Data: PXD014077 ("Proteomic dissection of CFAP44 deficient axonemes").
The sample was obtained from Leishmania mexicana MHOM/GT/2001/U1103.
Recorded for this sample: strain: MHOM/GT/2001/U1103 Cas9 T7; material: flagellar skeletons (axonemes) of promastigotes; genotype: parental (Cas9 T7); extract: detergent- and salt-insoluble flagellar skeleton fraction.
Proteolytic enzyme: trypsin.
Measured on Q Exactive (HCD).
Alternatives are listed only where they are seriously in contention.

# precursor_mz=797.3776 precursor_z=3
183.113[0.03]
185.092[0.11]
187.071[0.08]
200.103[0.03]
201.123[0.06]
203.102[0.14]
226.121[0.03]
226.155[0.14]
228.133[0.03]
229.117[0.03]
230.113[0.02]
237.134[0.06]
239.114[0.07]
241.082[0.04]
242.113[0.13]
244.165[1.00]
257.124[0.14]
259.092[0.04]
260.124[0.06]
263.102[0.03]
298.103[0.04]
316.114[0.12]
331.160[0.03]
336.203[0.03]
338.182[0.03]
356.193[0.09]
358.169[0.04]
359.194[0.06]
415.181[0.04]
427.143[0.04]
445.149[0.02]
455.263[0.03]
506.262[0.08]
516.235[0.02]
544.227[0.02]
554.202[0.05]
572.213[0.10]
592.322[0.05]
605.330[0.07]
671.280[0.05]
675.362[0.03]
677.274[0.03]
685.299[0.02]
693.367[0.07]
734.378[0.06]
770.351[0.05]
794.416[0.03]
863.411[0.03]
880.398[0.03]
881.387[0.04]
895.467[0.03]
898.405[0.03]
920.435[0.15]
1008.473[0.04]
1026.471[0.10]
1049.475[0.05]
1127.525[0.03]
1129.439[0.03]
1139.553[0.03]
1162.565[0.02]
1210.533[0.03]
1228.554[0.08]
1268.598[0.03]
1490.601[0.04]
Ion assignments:
244.165  y2
359.194  y3
506.262  y4
605.330  y5
734.378  y6
863.411  y7
920.435  y8
1049.475  y9
1162.565  y10
203.102  b2
260.124  b3
331.160  b4
794.416  b8
895.467  b9
1228.554  b12
226.155  y2-H2O
516.235  y9-H2O++
185.092  b2-H2O
242.113  b3-H2O
1210.533  b12-H2O
187.071  int. EG
200.103  int. AQ
201.123  int. DL-CO
228.133  int. QV
229.117  int. DL
230.113  int. TGA
237.134  int. VH
239.114  int. HT
241.082  int. EE-H2O
257.124  int. GAQ
259.092  int. EE
263.102  int. FD
298.103  int. EGE-H2O
316.114  int. EGE
336.203  int. VVH
338.182  int. VHT
356.193  int. GAQV
358.169  int. TGAQ
415.181  int. DLEG
Top candidate: TTGAQVVHTMSDLEGEEVFDPK [confident, 99%]
Molecular formula: C102H160N26O38S
Calculated mass: 2389.1108 Da
Bond coverage: 14 of 21
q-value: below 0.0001
Taxon: Leishmania mexicana
Measured neutral mass: 2389.111 Da